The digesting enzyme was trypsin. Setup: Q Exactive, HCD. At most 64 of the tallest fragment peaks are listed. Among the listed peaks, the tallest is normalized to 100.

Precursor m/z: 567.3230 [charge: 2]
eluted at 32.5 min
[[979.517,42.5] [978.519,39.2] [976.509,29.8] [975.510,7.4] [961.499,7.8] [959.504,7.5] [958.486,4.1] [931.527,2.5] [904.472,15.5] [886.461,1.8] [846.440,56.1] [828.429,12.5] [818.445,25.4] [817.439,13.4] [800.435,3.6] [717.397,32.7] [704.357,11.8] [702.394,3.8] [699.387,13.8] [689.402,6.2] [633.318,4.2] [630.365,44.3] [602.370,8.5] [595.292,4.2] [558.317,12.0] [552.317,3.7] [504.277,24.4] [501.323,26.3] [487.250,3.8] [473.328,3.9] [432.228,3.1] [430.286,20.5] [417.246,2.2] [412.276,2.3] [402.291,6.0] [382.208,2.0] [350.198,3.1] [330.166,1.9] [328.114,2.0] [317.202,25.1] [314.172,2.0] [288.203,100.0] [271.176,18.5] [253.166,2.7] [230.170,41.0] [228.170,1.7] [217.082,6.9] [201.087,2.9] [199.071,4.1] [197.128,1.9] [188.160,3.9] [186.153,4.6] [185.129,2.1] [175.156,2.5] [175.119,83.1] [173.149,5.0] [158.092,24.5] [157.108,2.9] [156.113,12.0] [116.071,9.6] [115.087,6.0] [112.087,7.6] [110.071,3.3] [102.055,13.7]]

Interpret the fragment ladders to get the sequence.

The precursor ion (m/z 567.3230, charge 2+) has a neutral mass of 1132.631 Da.

y series, read from the C-terminus, beginning at water plus a proton (19.018):
y1 175.119: +156.101 = R
y2 288.203: +113.084 = L/I
y3 417.246: +129.043 = E
y4 504.277: +87.031 = S
y5 633.318: +129.041 = E
y6 704.357: +71.039 = A
y7 817.439: +113.082 = L/I
Final y -> MH+: 316.20 = S with the terminal +229.16

Here is the b series, read from the N-terminus and starting from a proton (1.007):
b1 317.202: +316.195 = S with the terminal +229.16
b2 430.286: +113.084 = L/I
b3 501.323: +71.037 = A
b4 630.365: +129.042 = E
b5 717.397: +87.032 = S
b6 846.440: +129.043 = E
Gap between the last b ion and the whole peptide (MH+, less water): 269.19 = perhaps L/I + R (order unknown)

Spectrum assigned to [+229.1629]-SLAESELR (calc. 1132.629 Da). The ladders do not distinguish L from I.

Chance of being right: 0.99
Peak labels: y2 at 288.20 | y1 at 175.12 | b6 at 846.44 | b4 at 630.37 | tag ion at 230.17 | b5 at 717.40 | b3 at 501.32 | a6 at 818.45 | b1 at 317.20 | y1-NH3 at 158.09 | y4 at 504.28 | b2 at 430.29 | y2-NH3 at 271.18 | b5-H2O at 699.39 | immonium E at 102.06 | y7 at 817.44 | b6-H2O at 828.43 | p-H2O^2 at 558.32 | y6 at 704.36 | a4 at 602.37 | immonium R-NH3 at 112.09 | int(ES) at 217.08 | a5 at 689.40 | a2 at 402.29 | y5 at 633.32 | int(ES-H2O) at 199.07 | a3 at 473.33 | y4-NH3 at 487.25 | y1-H2O at 157.11 | int(AE) at 201.09 | b2-H2O at 412.28 | y3 at 417.25 | int(LA) at 185.13 | int(LAE) at 314.17 | int(SEL) at 330.17